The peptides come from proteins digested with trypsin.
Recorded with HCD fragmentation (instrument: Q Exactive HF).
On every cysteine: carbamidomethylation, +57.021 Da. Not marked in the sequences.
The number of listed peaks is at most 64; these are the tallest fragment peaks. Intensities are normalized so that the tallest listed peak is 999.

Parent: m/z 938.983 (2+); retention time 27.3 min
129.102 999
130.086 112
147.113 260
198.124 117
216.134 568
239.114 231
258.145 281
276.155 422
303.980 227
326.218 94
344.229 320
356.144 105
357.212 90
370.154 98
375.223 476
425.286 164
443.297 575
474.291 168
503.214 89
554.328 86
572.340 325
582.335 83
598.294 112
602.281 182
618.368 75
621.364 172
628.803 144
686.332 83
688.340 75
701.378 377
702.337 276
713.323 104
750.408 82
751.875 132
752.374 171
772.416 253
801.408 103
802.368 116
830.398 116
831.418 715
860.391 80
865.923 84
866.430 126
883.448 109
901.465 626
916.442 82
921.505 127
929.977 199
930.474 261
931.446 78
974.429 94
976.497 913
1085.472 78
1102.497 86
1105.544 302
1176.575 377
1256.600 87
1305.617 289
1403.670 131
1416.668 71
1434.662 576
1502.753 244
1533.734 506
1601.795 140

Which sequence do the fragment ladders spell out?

Neutral mass 1875.951 Da (precursor m/z 938.983, 2+).

y ions read from the C-terminal end; the starting point is water plus a proton (19.018):
y1 147.113: +128.095 = K
y2 276.155: +129.042 = E
y3 375.223: +99.068 = V
y4 474.291: +99.068 = V
y5 621.364: +147.073 = F
y6 750.408: +129.044 = E
y8 976.497: +226.089 = possibly E + P (order not shown)
y9 1105.544: +129.047 = E
y10 1176.575: +71.031 = A
y11 1305.617: +129.042 = E
y12 1434.662: +129.045 = E
y13 1533.734: +99.072 = V
From the last y ion to the whole peptide (MH+): 343.22 = a gap, not read here

Reading the b ions from the N-terminus, with a proton (1.007) as the start:
b2 216.134: +215.127 = possibly K + S (order not shown)
b3 344.229: +128.095 = K
b4 443.297: +99.068 = V
b5 572.340: +129.043 = E
b6 701.378: +129.038 = E
b7 772.416: +71.038 = A
b8 901.465: +129.049 = E
b(n) 1256.600: +355.135 = a gap, not read here
b(n) 1403.670: +147.070 = F
b(n) 1502.753: +99.083 = V
MH+ less water exceeds the last b ion by 356.20, corresponding to a gap, not read here

Putting the steps together: [215.127 Da]KVEEAE[226.089 Da]EFVVEK. This is not a full sequence.

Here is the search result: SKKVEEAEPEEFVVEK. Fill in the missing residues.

- SK: calculated 215.127, observed 215.127
- PE: calculated 226.095, observed 226.089
Its calculated mass is 1875.947 Da, and the precursor gives 1875.951.

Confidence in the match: confident, 99%
Peak identities:
m/z 129.10: y1-H2O
m/z 976.50: y8
m/z 831.42: y14(2+)
m/z 901.47: b8
m/z 1434.66: y12
m/z 443.30: b4
m/z 216.13: b2
m/z 1533.73: y13
m/z 375.22: y3
m/z 276.16: y2
m/z 701.38: b6
m/z 1176.58: y10
m/z 572.34: b5
m/z 344.23: b3
m/z 1105.54: y9
m/z 1305.62: y11
m/z 258.15: y2-H2O
m/z 702.34: b12(2+)
m/z 930.47: parent-NH3(2+)
m/z 147.11: y1
m/z 772.42: b7
m/z 1502.75: b13
m/z 929.98: parent-H2O(2+)
m/z 602.28: int PEEFV
m/z 621.36: y5
m/z 752.37: b13(2+)+i
m/z 474.29: y4
m/z 425.29: b4-H2O
m/z 628.80: b11(2+)
m/z 1601.80: b14
m/z 751.88: b13(2+)
m/z 1403.67: b12
m/z 866.43: b15(2+)+i
m/z 198.12: b2-H2O
m/z 130.09: y1-NH3
m/z 883.45: b8-H2O
m/z 356.14: int EPE
m/z 801.41: b14(2+)
m/z 326.22: b3-H2O
m/z 357.21: y3-H2O
m/z 503.21: int PEEF
m/z 1256.60: b11
m/z 554.33: b5-H2O
m/z 865.92: b15(2+)
m/z 750.41: y6
m/z 1416.67: y12-H2O